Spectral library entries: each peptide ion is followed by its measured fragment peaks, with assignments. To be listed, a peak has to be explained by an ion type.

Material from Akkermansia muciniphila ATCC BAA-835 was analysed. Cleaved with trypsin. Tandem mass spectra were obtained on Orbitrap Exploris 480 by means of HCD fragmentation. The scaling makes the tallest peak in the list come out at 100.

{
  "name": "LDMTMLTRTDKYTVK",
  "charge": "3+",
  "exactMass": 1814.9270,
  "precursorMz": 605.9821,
  "MZ": [104.053, 129.102, 130.086, 136.076, 147.113, 201.124, 205.101, 229.118, 233.096, 246.181, 347.230, 510.294, 612.854, 638.380, 678.369, 719.890, 720.380, 728.896, 785.410, 785.910, 794.415, 842.928, 851.933],
  "ab": [28, 17, 7, 7, 15, 40, 8, 45, 10, 13, 10, 7, 19, 12, 40, 8, 9, 66, 9, 14, 92, 16, 100],
  "label": ["imm M", "y1-H2O", "y1-NH3", "imm Y", "y1", "a2", "int. MT-CO", "b2", "int. MT", "y2", "y3", "y4", "y10(2+)", "y5", "y11(2+)", "y12-H2O(2+)", "y12-NH3(2+)", "y12(2+)", "y13-H2O(2+)", "y13-NH3(2+)", "y13(2+)", "y14-H2O(2+)", "y14(2+)"]
}
How sure: 0.99

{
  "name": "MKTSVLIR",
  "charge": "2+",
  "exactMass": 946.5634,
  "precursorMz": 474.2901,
  "MZ": [104.053, 158.092, 175.119, 260.143, 271.175, 361.191, 400.256, 401.287, 408.768, 465.281, 500.357, 587.389, 670.426, 688.435, 816.532],
  "ab": [14, 6, 38, 13, 4, 4, 4, 3, 12, 11, 4, 26, 11, 100, 15],
  "label": ["imm M", "y1-NH3", "y1", "b2", "y2-NH3", "b3", "y7-NH3(2+)", "y3", "y7(2+)", "precursor-H2O(2+)", "y4", "y5", "y6-H2O", "y6", "y7"]
}
How sure: 0.99